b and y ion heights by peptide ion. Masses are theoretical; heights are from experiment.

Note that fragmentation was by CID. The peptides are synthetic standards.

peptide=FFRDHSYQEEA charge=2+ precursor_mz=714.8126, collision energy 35
  348.140  3 (y3)
  395.685  2 (b6²⁺)
  451.245  3 (b3)
  476.199  2 (y4)
  477.217  3 (b7²⁺)
  541.246  11 (b8²⁺)
  566.272  9 (b4)
  567.744  3 (y9²⁺)
  605.767  30 (b9²⁺)
  639.262  5 (y5)
  641.278  6 (y10²⁺)
  670.289  100 (b10²⁺)
  703.331  13 (b5)
  790.363  6 (b6)
  863.353  3 (y7)
  953.426  11 (b7)
  978.380  2 (y8)
  1081.485  10 (b8)
  1134.481  2 (y9)

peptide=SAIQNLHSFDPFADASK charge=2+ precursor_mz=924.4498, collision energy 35
  305.182  4 (y3)
  420.209  4 (y4)
  491.246  4 (y5)
  499.756  2 (b9²⁺)
  514.262  2 (b5)
  611.280  2 (y11²⁺)
  627.346  8 (b6)
  638.314  2 (y6)
  714.849  2 (b13²⁺)
  724.844  2 (y13²⁺)
  735.367  100 (y7)
  764.405  17 (b7)
  788.873  3 (y14²⁺)
  807.881  1 (b15²⁺)
  845.415  9 (y15²⁺)
  850.394  11 (y8)
  851.437  14 (b8)
  880.934  2 (y16²⁺)
  997.463  12 (y9)
  998.505  10 (b9)
  1084.495  29 (y10)
  1113.532  76 (b10)
  1221.553  35 (y11)
  1334.638  6 (y12)
  1357.654  5 (b12)
  1428.691  5 (b13)
  1448.680  4 (y13)
  1543.718  9 (b14)
  1614.755  5 (b15)
  1701.787  1 (b16)

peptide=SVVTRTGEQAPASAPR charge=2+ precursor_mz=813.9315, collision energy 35
  272.172  14 (y2)
  286.176  3 (b3)
  343.209  7 (y3)
  387.224  3 (b4)
  430.241  9 (y4)
  479.751  1 (b9²⁺)
  492.249  2 (y10²⁺)
  501.278  6 (y5)
  515.270  6 (b10²⁺)
  542.773  1 (y11²⁺)
  543.325  23 (b5)
  563.796  3 (b11²⁺)
  598.331  77 (y6)
  599.315  21 (b12²⁺)
  620.823  5 (y12²⁺)
  642.831  2 (b13²⁺)
  644.373  7 (b6)
  669.368  43 (y7)
  671.347  13 (y13²⁺)
  678.349  1 (b14²⁺)
  701.394  8 (b7)
  720.881  10 (y14²⁺)
  726.876  6 (b15²⁺)
  770.416  6 (y15²⁺)
  797.426  69 (y8)
  830.437  77 (b8)
  926.469  15 (y9)
  958.495  28 (b9)
  983.490  71 (y10)
  1029.532  75 (b10)
  1084.538  100 (y11)
  1126.585  2 (b11)
  1197.622  16 (b12)
  1240.639  2 (y12)
  1284.654  18 (b13)
  1355.691  54 (b14)
  1452.744  11 (b15)

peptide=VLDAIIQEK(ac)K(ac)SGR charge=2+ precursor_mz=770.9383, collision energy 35
  232.140  12 (y2)
  319.172  42 (y3)
  328.187  10 (b3)
  399.224  28 (b4)
  489.278  55 (y4)
  512.308  44 (b5)
  515.288  3 (y8²⁺)
  526.803  4 (b9²⁺)
  607.349  6 (y10²⁺)
  625.392  41 (b6)
  659.383  39 (y5)
  664.862  15 (y11²⁺)
  753.451  33 (b7)
  788.426  55 (y6)
  882.493  27 (b8)
  916.485  96 (y7)
  1029.569  100 (y8)
  1052.599  39 (b9)
  1142.653  16 (y9)
  1213.690  10 (y10)
  1222.704  62 (b10)
  1309.736  31 (b11)
  1328.717  5 (y11)
  1366.758  12 (b12)

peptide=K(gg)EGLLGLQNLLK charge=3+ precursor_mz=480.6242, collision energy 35
  147.113  11 (y1)
  260.197  17 (y2)
  308.195  11 (y5²⁺)
  328.192  19 (b5²⁺)
  356.703  11 (b6²⁺)
  364.737  21 (y6²⁺)
  372.188  2 (b2)
  373.281  4 (y3)
  393.248  61 (y7²⁺)
  413.245  83 (b7²⁺)
  449.790  14 (y8²⁺)
  487.324  20 (y4)
  506.332  2 (y9²⁺)
  534.842  6 (y10²⁺)
  542.293  26 (b4)
  590.838  37 (b10²⁺)
  599.364  6 (y11²⁺)
  615.382  84 (y5)
  647.380  100 (b11²⁺)
  655.377  46 (b5)
  712.399  21 (b6)
  728.466  10 (y6)
  785.488  32 (y7)
  825.483  9 (b7)
  953.541  1 (b8)

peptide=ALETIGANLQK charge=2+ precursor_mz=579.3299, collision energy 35
  185.128  4 (b2)
  275.171  3 (y2)
  314.171  5 (b3)
  388.255  4 (y3)
  415.219  9 (b4)
  487.269  11 (y9²⁺)
  502.298  15 (y4)
  528.303  30 (b5)
  543.811  1 (y10²⁺)
  573.336  11 (y5)
  630.357  100 (y6)
  656.361  6 (b7)
  743.441  14 (y7)
  770.404  2 (b8)
  844.489  19 (y8)
  883.488  4 (b9)
  973.531  12 (y9)
  1011.547  9 (b10)

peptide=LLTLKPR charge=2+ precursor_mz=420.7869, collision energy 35
  227.175  20 (b2)
  272.172  16 (y2)
  285.205  2 (b5²⁺)
  307.703  100 (y5²⁺)
  328.223  12 (b3)
  364.245  29 (y6²⁺)
  400.267  28 (y3)
  441.307  2 (b4)
  513.351  24 (y4)
  614.398  88 (y5)
  727.482  2 (y6)

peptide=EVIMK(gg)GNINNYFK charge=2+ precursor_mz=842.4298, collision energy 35
  294.181  6 (y2)
  342.202  6 (b3)
  457.245  8 (y3)
  473.243  3 (b4)
  571.287  10 (y4)
  606.312  14 (y9²⁺)
  614.311  2 (b10²⁺)
  671.832  65 (y10²⁺)
  685.330  30 (y5)
  695.843  2 (b11²⁺)
  715.381  18 (b5)
  728.374  61 (y11²⁺)
  769.377  2 (b12²⁺)
  772.402  4 (b6)
  777.909  4 (y12²⁺)
  798.414  11 (y6)
  886.445  3 (b7)
  912.457  12 (y7)
  969.479  100 (y8)
  999.529  10 (b8)
  1113.572  4 (b9)
  1211.617  24 (y9)
  1227.615  3 (b10)
  1342.657  11 (y10)
  1390.678  6 (b11)
  1455.741  2 (y11)
  1537.747  5 (b12)

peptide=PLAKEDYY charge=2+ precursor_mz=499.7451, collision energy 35
  182.081  32 (y1)
  211.144  24 (b2)
  282.181  7 (b3)
  327.676  5 (b6²⁺)
  345.145  16 (y2)
  409.208  46 (b7²⁺)
  410.276  4 (b4)
  539.319  4 (b5)
  589.214  3 (y4)
  654.346  22 (b6)
  717.309  8 (y5)
  788.346  100 (y6)
  817.409  59 (b7)
  901.430  22 (y7)

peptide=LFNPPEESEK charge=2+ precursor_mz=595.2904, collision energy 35
  261.160  18 (b2)
  359.666  3 (y6²⁺)
  375.203  27 (b3)
  408.193  5 (y7²⁺)
  465.214  58 (y8²⁺)
  472.255  1 (b4)
  538.748  6 (y9²⁺)
  718.325  9 (y6)
  815.378  100 (y7)
  929.421  58 (y8)

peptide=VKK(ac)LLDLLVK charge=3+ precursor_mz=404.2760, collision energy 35
  147.113  7 (y1)
  180.136  1 (y3²⁺)
  199.642  4 (b3²⁺)
  228.171  6 (b2)
  236.678  8 (y4²⁺)
  246.181  13 (y2)
  256.184  9 (b4²⁺)
  294.192  8 (y5²⁺)
  312.726  36 (b5²⁺)
  350.734  15 (y6²⁺)
  359.265  43 (y3)
  370.239  43 (b6²⁺)
  398.276  29 (b3)
  426.781  11 (b7²⁺)
  472.349  38 (y4)
  483.323  16 (b8²⁺)
  492.329  10 (y8²⁺)
  511.360  23 (b4)
  532.858  6 (b9²⁺)
  556.376  24 (y9²⁺)
  587.376  100 (y5)
  624.444  9 (b5)
  700.460  19 (y6)
  739.471  11 (b6)
  852.555  6 (b7)
  965.639  2 (b8)

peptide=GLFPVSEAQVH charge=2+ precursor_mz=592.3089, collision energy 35
  255.145  1 (y2)
  318.181  17 (b3)
  383.204  3 (y3)
  415.234  2 (b4)
  433.722  100 (y8²⁺)
  454.241  5 (y4)
  507.256  79 (y9²⁺)
  514.302  7 (b5)
  563.798  3 (y10²⁺)
  583.283  16 (y5)
  601.334  3 (b6)
  670.315  16 (y6)
  730.377  4 (b7)
  769.384  5 (y7)
  801.414  5 (b8)
  866.437  95 (y8)
  929.473  1 (b9)
  1013.505  3 (y9)
  1028.541  2 (b10)

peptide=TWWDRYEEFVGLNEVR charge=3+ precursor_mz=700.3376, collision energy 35
  274.187  9 (y2)
  288.134  8 (b2)
  315.682  3 (y5²⁺)
  344.193  3 (y6²⁺)
  373.174  1 (b5²⁺)
  393.727  8 (y7²⁺)
  403.230  5 (y3)
  454.706  4 (b6²⁺)
  467.261  3 (y8²⁺)
  474.214  8 (b3)
  517.273  20 (y4)
  519.227  4 (b7²⁺)
  531.783  14 (y9²⁺)
  583.749  12 (b8²⁺)
  589.241  5 (b4)
  596.304  4 (y10²⁺)
  630.357  21 (y5)
  657.283  59 (b9²⁺)
  677.836  25 (y11²⁺)
  687.378  100 (y6)
  706.817  3 (b10²⁺)
  735.328  21 (b11²⁺)
  745.342  2 (b5)
  755.886  5 (y12²⁺)
  786.447  21 (y7)
  791.870  9 (b12²⁺)
  813.400  13 (y13²⁺)
  848.891  9 (b13²⁺)
  906.439  26 (y14²⁺)
  908.405  3 (b6)
  913.413  17 (b14²⁺)
  933.515  9 (y8)
  962.947  27 (b15²⁺)
  999.479  4 (y15²⁺)
  1037.448  2 (b7)
  1062.558  2 (y9)
  1166.490  5 (b8)
  1313.559  7 (b9)
  1412.627  1 (b10)